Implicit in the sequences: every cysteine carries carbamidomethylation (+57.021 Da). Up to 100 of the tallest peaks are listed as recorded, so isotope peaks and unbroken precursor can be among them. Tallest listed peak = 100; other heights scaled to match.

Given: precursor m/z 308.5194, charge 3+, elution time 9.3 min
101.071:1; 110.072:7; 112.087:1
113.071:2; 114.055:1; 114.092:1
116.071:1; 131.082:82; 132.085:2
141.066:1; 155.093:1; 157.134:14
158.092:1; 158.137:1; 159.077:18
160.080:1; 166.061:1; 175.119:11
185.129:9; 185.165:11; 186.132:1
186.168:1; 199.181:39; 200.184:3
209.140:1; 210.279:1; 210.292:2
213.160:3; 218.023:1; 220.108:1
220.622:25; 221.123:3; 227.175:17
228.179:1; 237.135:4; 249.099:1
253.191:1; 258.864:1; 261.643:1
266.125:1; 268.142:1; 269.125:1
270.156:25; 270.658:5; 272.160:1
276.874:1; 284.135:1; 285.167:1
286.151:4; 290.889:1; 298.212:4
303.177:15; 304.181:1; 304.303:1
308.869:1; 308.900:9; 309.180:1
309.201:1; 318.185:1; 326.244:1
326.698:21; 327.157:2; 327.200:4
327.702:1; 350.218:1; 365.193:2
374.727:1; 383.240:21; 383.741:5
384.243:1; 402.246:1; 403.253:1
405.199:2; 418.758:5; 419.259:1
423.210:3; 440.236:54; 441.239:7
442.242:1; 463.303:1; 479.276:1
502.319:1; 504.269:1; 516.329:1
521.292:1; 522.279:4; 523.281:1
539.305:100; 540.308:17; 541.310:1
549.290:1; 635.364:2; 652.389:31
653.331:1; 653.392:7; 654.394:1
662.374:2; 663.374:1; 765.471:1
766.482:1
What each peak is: 175.119 is y1, 303.177 is y2, 440.236 is y3, 220.622 is y3^2, 539.305 is y4, 270.156 is y4^2, 652.389 is y5, 326.698 is y5^2, 765.471 is y6, 383.240 is y6^2, 418.758 is y7^2, 159.077 is b2, 272.160 is b3, 158.092 is y1-17, 285.167 is y2-18, 286.151 is y2-17, 423.210 is y3-17, 521.292 is y4-18, 522.279 is y4-17, 261.643 is y4-17^2, 635.364 is y5-17, 318.185 is y5-17^2, 374.727 is y6-17^2, 141.066 is b2-18, 131.082 is a2, 157.134 is int(AL-28), 185.129 is int(AL), 185.165 is int(IV-28), 199.181 is int(LI-28), 209.140 is int(VH-28), 213.160 is int(IV), 227.175 is int(LI), 237.135 is int(VH), 266.125 is int(HQ), 298.212 is int(ALI), 326.244 is int(LIV), 350.218 is int(IVH), 365.193 is int(VHQ), 463.303 is int(LIVH), 101.071 is Q immonium, 110.072 is H immonium, 112.087 is R-17 immonium, 132.085 is a2 M+1, 158.137 is int(AL-28) M+1, 160.080 is b2 M+1, 186.132 is int(AL) M+1, 186.168 is int(IV-28) M+1, 200.184 is int(LI-28) M+1, 221.123 is y3^2 M+1, 228.179 is int(LI) M+1, 270.658 is y4^2 M+1, 304.181 is y2 M+1, 327.200 is y5^2 M+1, 327.702 is y5^2 M+2, 383.741 is y6^2 M+1, 384.243 is y6^2 M+2, 419.259 is y7^2 M+1, 441.239 is y3 M+1, 442.242 is y3 M+2, 523.281 is y4-17 M+1, 540.308 is y4 M+1, 541.310 is y4 M+2, 653.392 is y5 M+1, 654.394 is y5 M+2
Best match: SALIVHQR
ID confidence: almost certain
Formula: C40H70N14O11
Calculated monoisotopic mass: 922.5348 Da
Matched intensity: 95%
Residues whose order the peaks leave open: none

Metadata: The sample under study is from Homo sapiens. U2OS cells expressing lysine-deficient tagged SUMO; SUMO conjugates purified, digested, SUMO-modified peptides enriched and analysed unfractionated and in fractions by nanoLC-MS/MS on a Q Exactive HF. The sample: strain: U2OS; material: cells; method: Q Exactive HF; fraction: F5. The proteins were cleaved with trypsin. How were the ions fragmented? By HCD.